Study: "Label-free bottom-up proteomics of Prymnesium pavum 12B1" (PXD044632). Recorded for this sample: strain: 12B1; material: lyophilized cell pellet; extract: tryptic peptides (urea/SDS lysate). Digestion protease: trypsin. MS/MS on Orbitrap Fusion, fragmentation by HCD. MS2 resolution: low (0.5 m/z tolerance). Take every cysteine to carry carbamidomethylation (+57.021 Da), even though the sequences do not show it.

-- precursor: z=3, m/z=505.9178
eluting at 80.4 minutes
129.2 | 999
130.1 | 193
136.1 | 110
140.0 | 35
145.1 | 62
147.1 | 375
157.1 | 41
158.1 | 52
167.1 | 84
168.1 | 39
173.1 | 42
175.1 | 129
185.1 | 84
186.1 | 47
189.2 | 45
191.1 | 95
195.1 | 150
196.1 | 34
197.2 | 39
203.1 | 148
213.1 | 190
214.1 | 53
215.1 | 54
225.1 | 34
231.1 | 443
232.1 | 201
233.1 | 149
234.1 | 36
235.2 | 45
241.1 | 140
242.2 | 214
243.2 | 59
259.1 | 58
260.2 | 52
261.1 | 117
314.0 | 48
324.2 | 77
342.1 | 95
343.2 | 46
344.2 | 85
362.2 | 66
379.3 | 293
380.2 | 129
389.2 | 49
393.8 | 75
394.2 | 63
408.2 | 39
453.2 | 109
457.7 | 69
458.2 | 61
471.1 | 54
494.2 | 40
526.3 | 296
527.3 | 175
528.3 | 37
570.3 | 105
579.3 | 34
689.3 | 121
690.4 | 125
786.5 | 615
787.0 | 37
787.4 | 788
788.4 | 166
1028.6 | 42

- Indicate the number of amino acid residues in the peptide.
  12 residues in total.

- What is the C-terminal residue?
  Arginine, symbol R.

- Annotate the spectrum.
  y1 (175.1), y3 (379.3), y4 (526.3), y5 (689.3), y6 (786.5), y6^2 (393.8), y7^2 (457.7), b2 (259.1), y1-NH3 (158.1), y2-NH3 (215.1), y3-NH3 (362.2), b2-H2O (241.1), b3-H2O (342.1), a2 (231.1), immonium Y (136.1)

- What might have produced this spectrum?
  EETELKPYFFGR
Posterior probability: 0.99
Competing matches: none

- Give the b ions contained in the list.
  b2.

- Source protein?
  Crinkler (CRN) family protein (AB1Y20_007406, A0AB34IUX1), residues 134 to 145; number of other genes with the same peptide: 1.

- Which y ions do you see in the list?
  y1, y3, y4, y5, y6 and y7.

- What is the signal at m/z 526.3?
  At m/z 526.3: y4, corresponding to the last 4 residues (FFGR), charge 1+.